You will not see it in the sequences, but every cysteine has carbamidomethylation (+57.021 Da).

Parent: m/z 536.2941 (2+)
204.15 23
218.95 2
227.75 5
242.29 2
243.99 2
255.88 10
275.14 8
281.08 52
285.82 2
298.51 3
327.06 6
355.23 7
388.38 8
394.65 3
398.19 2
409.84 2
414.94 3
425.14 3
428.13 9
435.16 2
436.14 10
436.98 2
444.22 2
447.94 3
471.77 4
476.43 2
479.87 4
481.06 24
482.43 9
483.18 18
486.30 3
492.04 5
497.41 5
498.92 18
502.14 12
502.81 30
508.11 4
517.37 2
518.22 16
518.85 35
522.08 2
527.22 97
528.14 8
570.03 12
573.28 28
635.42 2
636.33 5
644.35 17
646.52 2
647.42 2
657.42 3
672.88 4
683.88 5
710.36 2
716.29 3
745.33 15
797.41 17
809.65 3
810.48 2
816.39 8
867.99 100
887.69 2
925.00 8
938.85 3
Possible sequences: {"[Acetyl]-AAAATAANLAGK": 0.99}
Modifications: acetylation on the N-terminus | Monoisotopic mass: 1070.5720 Da | Error: +1.5 ppm | Share of listed intensity explained: 42% | Bonds covered: 10 of 11 | Observed mass: 1070.574 Da
Explained peaks: 204.15 y2, 255.88 b3, 275.14 y3, 327.06 b4, 388.38 y4, 428.13 b5, 444.22 y10++, 479.87 y11++, 481.06 b6-H2O, 502.14 y5, 527.22 precursor-H2O++, 570.03 b7, 573.28 y6, 644.35 y7, 745.33 y8, 797.41 b9, 816.39 y9

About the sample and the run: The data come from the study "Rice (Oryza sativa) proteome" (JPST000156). Material from Oryza sativa was analysed. Experimental condition: material: undifferentiated cultured cells; extract: tryptic digest; fraction: SCX flow-through. Proteolysis: trypsin. Note that the data were acquired on LTQ Orbitrap with CID fragmentation. Fragment masses are of low resolution, good to about 0.5 m/z.